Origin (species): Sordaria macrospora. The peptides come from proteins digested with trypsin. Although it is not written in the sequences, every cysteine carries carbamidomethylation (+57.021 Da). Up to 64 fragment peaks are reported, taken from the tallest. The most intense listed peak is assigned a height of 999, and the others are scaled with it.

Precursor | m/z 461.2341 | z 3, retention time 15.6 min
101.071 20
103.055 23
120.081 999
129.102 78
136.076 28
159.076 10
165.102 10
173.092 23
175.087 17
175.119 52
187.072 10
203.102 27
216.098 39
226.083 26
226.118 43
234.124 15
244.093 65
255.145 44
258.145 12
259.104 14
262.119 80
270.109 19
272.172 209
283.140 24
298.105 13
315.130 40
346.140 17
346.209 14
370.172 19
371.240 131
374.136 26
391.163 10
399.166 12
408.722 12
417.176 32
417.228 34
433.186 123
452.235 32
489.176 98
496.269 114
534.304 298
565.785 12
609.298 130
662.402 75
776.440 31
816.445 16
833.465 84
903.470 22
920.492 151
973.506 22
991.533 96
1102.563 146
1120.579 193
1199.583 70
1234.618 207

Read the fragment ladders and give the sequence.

The precursor at m/z 461.2341 with charge 3+ has a neutral mass of 1380.680 Da.

y series from the C-terminal end, starting value H2O + H+ (19.018):
y1 175.119: +156.101 = R
y2 272.172: +97.053 = P
y3 371.240: +99.068 = V
y4 534.304: +163.064 = Y
y5 662.402: +128.098 = K
y6 776.440: +114.038 = N
y7 833.465: +57.025 = G
y8 920.492: +87.027 = S
y9 991.533: +71.041 = A
y10 1120.579: +129.046 = E
y11 1234.618: +114.039 = N
MH+ - last y ion: 147.07 = F

The b-ion series, read from the N-terminus, with a start of 1.007 (one proton):
b2 262.119: +261.112 = a gap, perhaps F + N
b3 391.163: +129.044 = E

The assignment is FNEASGNKYVPR, and calculation gives its mass as 1380.679 Da.

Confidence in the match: 0.99
Peak identities:
120.081 imm(F)
136.076 imm(Y)
159.076 internal AS
175.119 y1
216.098 internal ASG
226.083 internal NE-H2O
234.124 a2
244.093 internal NE
255.145 y2-NH3
259.104 internal SGN
262.119 b2
272.172 y2
315.130 internal NEA
371.240 y3
374.136 b3-NH3
391.163 b3
408.722 y7-NH3++
452.235 y8-NH3++
496.269 y9++
534.304 y4
609.298 y11-NH3++
662.402 y5
776.440 y6
816.445 y7-NH3
833.465 y7
903.470 y8-NH3
920.492 y8
991.533 y9
1102.563 y10-H2O
1120.579 y10
1234.618 y11